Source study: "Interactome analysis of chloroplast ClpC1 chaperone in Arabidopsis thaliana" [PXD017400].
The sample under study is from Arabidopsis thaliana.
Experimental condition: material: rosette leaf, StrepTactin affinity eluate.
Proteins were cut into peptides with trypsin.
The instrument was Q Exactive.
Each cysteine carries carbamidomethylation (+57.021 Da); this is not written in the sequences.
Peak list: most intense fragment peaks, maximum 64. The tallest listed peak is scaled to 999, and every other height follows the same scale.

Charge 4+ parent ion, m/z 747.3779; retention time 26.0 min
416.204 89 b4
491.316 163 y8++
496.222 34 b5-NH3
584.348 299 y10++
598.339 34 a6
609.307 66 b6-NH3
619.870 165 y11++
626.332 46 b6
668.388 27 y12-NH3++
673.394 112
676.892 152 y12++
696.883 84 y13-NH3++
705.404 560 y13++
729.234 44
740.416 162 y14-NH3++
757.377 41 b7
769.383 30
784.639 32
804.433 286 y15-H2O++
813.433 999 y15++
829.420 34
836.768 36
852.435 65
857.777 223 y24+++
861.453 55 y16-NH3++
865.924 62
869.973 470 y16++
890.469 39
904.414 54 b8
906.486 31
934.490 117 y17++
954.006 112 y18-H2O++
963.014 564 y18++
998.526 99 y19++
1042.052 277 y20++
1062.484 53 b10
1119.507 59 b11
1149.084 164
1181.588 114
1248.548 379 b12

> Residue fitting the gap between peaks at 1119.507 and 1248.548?
gap=129.041; residue=glutamate (E); residue mass=129.043

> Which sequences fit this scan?
MGINPIMM(ox)SAGELESGNAGEPAKLIRQR, 90% or MGINPIM(ox)MSAGELESGNAGEPAKLIRQR, 5%
Positional isomers that this scan does not fully resolve.

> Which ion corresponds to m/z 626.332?
m/z 626.332 is labelled b6, which refers to the first 6 residues (MGINPI), charge 1+.